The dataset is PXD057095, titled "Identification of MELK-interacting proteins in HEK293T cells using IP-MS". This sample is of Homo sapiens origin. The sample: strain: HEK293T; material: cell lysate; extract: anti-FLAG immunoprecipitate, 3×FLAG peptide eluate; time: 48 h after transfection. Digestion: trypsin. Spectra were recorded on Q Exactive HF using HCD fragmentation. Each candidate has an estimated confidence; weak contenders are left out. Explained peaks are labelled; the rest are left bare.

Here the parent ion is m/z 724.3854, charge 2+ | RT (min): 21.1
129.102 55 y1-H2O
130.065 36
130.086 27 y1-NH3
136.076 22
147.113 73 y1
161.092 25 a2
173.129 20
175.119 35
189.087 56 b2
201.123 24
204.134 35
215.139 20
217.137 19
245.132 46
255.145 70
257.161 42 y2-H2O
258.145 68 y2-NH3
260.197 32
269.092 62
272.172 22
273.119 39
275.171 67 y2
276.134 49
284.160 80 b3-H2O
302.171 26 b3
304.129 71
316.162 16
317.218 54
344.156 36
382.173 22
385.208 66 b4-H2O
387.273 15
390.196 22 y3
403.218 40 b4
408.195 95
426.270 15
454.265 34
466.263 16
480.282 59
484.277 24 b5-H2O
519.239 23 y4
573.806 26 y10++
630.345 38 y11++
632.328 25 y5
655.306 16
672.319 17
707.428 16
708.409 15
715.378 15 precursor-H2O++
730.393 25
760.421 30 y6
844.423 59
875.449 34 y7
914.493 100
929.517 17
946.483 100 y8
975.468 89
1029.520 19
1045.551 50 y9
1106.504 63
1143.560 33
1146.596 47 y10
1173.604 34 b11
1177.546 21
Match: TSLTVADKIEDQK, 0.99
Modified residues: none; Elemental formula: C61H106N16O24; Calculated mass: 1446.7566 Da; Mass error: -0.2 ppm; Matched intensity: 43%; Bond coverage: 11 of 12; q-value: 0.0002; Protein match: Kinesin-like protein KIF11 (KIF11, P52732); Position in protein: 660-672; Observed mass: 1446.756 Da